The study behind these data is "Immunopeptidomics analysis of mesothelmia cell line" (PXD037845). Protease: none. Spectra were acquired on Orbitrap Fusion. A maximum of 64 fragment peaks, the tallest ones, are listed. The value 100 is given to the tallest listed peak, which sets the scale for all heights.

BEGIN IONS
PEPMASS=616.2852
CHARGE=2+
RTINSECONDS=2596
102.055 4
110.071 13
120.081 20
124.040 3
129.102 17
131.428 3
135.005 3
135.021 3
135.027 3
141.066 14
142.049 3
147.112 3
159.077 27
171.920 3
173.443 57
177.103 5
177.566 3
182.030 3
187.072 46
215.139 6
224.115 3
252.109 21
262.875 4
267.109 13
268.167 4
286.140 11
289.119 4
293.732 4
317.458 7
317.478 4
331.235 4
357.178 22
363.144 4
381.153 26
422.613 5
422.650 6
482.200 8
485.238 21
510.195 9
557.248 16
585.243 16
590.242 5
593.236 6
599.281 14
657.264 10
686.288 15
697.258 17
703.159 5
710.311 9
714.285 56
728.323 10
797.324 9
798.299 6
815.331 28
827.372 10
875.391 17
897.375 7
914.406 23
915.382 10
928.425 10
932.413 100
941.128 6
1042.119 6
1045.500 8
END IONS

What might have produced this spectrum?
GEIGFENHETV
Confidence in the match: confident, 99%

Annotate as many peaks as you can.
485.24	y(4)
599.28	y(5)
728.32	y(6)
875.39	y(7)
932.41	y(8)
1045.50	y(9)
187.07	b(2)
357.18	b(4)
710.31	y(6)-18
914.41	y(8)-18
915.38	y(8)-17
159.08	a(2)
224.12	internal NH-28
252.11	internal NH
267.11	internal HE
363.14	internal ENH-18
381.15	internal ENH
482.20	internal NHET
510.20	internal ENHE
102.06	imm(E)
110.07	imm(H)
120.08	imm(F)

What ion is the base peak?
Peak at m/z 932.413, assigned y(8): the last 8 residues (GFENHETV), charge 1+.